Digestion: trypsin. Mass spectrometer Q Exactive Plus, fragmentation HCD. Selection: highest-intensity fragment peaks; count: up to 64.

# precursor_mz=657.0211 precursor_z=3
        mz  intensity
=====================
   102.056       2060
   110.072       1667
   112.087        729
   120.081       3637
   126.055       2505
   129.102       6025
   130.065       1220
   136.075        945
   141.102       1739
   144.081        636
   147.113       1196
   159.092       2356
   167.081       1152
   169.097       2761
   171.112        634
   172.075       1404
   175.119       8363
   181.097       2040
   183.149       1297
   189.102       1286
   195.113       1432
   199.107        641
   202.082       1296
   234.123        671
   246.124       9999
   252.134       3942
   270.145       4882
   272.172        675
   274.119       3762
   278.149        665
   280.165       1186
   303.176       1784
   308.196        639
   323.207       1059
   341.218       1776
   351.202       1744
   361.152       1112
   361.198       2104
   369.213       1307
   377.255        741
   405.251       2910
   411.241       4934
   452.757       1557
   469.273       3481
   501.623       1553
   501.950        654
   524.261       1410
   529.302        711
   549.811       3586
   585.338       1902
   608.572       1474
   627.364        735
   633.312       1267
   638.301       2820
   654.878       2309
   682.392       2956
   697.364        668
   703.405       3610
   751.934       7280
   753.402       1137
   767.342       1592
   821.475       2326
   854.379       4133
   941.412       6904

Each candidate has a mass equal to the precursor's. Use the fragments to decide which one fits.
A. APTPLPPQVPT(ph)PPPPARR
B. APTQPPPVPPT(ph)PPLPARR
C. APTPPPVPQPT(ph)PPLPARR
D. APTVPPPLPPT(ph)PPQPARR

Select D (APTVPPPLPPT(ph)PPQPARR). Matching b and y ions: 3 for A, 3 for B, 4 for C and 7 for D.

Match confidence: 0.99
Peak labels: 112.087 imm(R-NH3), 141.102 a2, 169.097 b2, 175.119 y1, 252.134 b3-H2O, 270.145 b3, 308.196 int PPL, 341.218 a4, 351.202 b4-H2O, 369.213 b4, 405.251 int PPPL, 411.241 y7++, 452.757 y8-H3PO4++, 549.811 y10-H3PO4++, 627.364 y5, 654.878 y12-H3PO4++, 703.405 y13-H3PO4++, 751.934 y14-H3PO4++, 821.475 y7